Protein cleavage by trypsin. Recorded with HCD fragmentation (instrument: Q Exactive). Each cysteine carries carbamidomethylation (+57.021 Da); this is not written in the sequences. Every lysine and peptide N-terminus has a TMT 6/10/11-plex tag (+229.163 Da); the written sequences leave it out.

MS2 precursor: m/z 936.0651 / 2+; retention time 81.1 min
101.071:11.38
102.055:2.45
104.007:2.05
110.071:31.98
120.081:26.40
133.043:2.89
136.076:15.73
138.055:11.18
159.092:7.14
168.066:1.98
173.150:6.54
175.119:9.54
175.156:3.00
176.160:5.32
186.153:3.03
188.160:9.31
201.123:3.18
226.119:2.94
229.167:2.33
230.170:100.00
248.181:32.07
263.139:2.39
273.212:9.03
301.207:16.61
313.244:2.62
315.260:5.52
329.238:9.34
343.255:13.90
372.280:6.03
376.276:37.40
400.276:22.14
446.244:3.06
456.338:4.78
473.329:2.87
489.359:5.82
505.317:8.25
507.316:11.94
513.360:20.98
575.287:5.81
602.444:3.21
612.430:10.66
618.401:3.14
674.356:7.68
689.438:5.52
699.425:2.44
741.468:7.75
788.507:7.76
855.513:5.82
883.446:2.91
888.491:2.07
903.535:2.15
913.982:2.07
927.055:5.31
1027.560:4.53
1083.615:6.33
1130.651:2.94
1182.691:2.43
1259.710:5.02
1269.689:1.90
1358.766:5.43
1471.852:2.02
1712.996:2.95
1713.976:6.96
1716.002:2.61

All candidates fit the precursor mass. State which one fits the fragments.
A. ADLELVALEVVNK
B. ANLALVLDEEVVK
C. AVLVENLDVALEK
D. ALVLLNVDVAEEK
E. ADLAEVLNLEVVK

Answer: C

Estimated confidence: 99%
Fragment annotation:
102.06 Imm-E
230.17 cleaved tag
273.21 a1
301.21 b1
372.28 a2
376.28 y1
400.28 b2
505.32 y2
513.36 b3
612.43 b4
618.40 y3
689.44 y4
741.47 b5
788.51 y5
855.51 b6
903.54 y6
927.06 precursor-H2O²⁺
1083.62 b8
1130.65 y8
1182.69 b9
1259.71 y9
1358.77 y10
1471.85 y11